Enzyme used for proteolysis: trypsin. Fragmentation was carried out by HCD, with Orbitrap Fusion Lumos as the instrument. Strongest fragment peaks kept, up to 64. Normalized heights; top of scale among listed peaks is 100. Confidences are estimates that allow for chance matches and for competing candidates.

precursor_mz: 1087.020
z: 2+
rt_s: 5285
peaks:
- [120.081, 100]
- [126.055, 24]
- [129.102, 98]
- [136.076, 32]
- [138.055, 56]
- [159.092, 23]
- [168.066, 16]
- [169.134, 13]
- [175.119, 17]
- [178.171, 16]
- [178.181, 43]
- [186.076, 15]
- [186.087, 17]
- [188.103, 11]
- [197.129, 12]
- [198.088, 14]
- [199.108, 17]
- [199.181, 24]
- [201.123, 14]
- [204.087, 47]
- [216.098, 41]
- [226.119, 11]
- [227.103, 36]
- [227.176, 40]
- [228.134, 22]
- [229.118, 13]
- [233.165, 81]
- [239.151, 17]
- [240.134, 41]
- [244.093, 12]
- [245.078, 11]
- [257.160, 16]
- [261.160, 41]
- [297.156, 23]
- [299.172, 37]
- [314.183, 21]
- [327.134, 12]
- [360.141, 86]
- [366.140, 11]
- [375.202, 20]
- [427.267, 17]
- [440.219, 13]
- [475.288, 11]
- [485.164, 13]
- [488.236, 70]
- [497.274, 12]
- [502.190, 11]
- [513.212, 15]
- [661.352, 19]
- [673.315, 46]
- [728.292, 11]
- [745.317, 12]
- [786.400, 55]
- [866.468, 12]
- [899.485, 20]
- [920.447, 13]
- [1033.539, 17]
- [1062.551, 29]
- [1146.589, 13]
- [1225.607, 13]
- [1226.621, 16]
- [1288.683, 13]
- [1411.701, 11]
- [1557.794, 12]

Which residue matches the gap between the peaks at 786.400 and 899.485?
The gap comes to 113.085. The residue that fits is leucine or isoleucine (L/I), residue mass 113.084.

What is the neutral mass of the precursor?
2172.025 Da = 2 × (m/z − 1.00728).

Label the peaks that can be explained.
360.141: y3
488.236: y4
673.315: y6
786.400: y7
899.485: y8
1062.551: y9
1225.607: y10
1411.701: y11
261.160: b2
375.202: b3
245.078: y2-H2O
745.317: b7-NH3
233.165: a2
299.172: internal LGQ
314.183: internal GQK
427.267: internal LGQK
440.219: internal YYI
513.212: internal WYY
120.081: immonium F
136.076: immonium Y
159.092: immonium W
1226.621: y10 13C

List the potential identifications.
FLNTNGDWYYILGQKPED (confident)

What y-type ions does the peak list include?
y3, y4, y6, y7, y8, y9, y10 and y11.

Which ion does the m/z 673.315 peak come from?
m/z 673.315 is labelled y6, which refers to the last 6 residues (GQKPED), charge 1+.

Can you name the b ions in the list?
b2 and b3.